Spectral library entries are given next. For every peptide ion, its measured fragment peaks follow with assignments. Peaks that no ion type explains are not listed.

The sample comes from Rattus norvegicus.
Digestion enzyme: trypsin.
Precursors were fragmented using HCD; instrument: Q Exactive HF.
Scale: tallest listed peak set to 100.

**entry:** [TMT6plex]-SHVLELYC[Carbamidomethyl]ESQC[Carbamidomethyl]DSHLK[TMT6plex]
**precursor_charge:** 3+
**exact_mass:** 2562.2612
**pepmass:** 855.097
# Peak m/z	Abund	annotation
110.072	20	Imm-H
133.043	11	Imm-C(cam)
136.076	15	Imm-Y
225.099	8	int(SH)
230.171	34	tag ion
290.081	8	int(C[Carbamidomethyl]E)
313.714	22	y3^2+
317.203	13	b1
333.712	7	b4^2+
357.229	20	y4^2+
376.276	100	y1
398.232	67	b5^2+
414.743	9	y5^2+
454.262	28	b2
454.775	47	b6^2+
489.361	74	y2
494.759	21	y6^2+
536.306	11	b7^2+
550.279	12	y7-17^2+
553.331	41	b3
602.307	29	y8^2+
616.320	8	b8^2+
626.421	33	y3
666.416	27	b4
666.828	11	y9^2+
680.843	11	b9^2+
681.343	12	b9^2+ 13C
713.455	39	y4
724.363	8	b10^2+
724.862	8	b10^2+ 13C
746.837	17	y10^2+
795.458	49	b5
828.478	22	y5
849.099	27	p-18^3+
849.426	48	p-17^3+
908.543	51	b6
925.920	9	b13^2+
988.512	44	y6
1005.969	7	y14^2+
1037.971	13	b15^2+
1071.611	32	b7
1094.498	8	b16^2+
1116.568	16	y7
1203.592	46	y8
1332.646	12	y9
1360.668	11	b9
1492.681	16	y10
How sure: near certain

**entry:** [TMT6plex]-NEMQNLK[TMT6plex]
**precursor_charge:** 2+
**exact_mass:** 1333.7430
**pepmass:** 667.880
# Peak m/z	Abund	annotation
101.071	5	Imm-Q
230.171	100	tag ion
316.219	6	a1
344.213	20	b1
376.275	57	y1
445.262	11	a2
473.256	32	b2
489.361	13	y2
603.404	18	y3
604.299	19	b3
658.876	19	p-18^2+
659.367	56	p-17^2+
704.358	9	a4
731.470	16	y4
732.348	17	b4
846.396	22	b5
862.498	20	y5
959.474	18	b6
991.546	11	y6
How sure: near certain

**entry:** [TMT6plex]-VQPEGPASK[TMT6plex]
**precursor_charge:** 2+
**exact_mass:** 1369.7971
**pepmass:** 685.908
# Peak m/z	Abund	annotation
230.171	100	tag ion
301.244	14	a1
329.240	54	b1
376.278	25	y1
429.305	13	a2
457.299	97	b2
463.309	13	y2
512.787	10	y8-18^2+
631.394	12	y4
683.390	14	b4
688.423	27	y5
740.418	6	b5
914.516	94	y7
1025.552	15	y8-17
How sure: near certain